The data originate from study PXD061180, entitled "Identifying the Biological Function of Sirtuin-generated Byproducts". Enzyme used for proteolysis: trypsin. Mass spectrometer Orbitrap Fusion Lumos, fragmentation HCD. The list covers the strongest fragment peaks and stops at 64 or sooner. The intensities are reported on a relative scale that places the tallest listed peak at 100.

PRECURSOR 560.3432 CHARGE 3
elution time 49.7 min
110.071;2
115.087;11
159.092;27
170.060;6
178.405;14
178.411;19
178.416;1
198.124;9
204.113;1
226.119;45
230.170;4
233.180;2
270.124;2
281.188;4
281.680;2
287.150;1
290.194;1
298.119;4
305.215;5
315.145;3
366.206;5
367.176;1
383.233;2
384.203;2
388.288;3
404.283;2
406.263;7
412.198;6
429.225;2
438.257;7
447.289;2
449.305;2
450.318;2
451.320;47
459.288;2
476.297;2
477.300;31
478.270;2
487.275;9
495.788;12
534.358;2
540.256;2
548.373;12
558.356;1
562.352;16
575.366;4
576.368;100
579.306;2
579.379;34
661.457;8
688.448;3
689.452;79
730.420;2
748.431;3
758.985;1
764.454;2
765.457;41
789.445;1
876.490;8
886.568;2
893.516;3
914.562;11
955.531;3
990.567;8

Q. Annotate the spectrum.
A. 451.320 y1 +K(+304.21) | 579.379 y2 +Q | 290.194 y2^2 | 765.457 y3 +W | 383.233 y3^2 | 893.516 y4 +Q | 990.567 y5 +P | 495.788 y5^2 | 406.263 b1 +(+304.21)-T | 477.300 b2 +A | 576.368 b3 +V | 689.452 b4 +I | 914.562 b6 +PQ | 562.352 y2-17 | 281.680 y2-17^2 | 748.431 y3-17 | 876.490 y4-17 | 487.275 y5-17^2 | 459.288 b2-18 | 558.356 b3-18 | 449.305 a2 | 548.373 a3 | 661.457 a4 | 886.568 a6 | 198.124 int PQ-28 | 226.119 int PQ | 287.150 int QW-28 | 315.145 int QW | 412.198 int PQW | 540.256 int PQWQ | 159.092 imm. W | 305.215 intact tag

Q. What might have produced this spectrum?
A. (+304.21)-TAVIPQWQK(+304.21)
ID confidence: almost certain

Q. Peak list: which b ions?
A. b1, b2, b3, b4 and b6.

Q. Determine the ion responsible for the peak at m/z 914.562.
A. Ion: b6. m/z: 914.562. Corresponds to the first 6 residues (TAVIPQ), charge 1+.

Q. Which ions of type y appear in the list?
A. y1, y2, y3, y4 and y5.

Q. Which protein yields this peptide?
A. Alanine--tRNA ligase, cytoplasmic (AARS1, P49588), residues 804 to 812.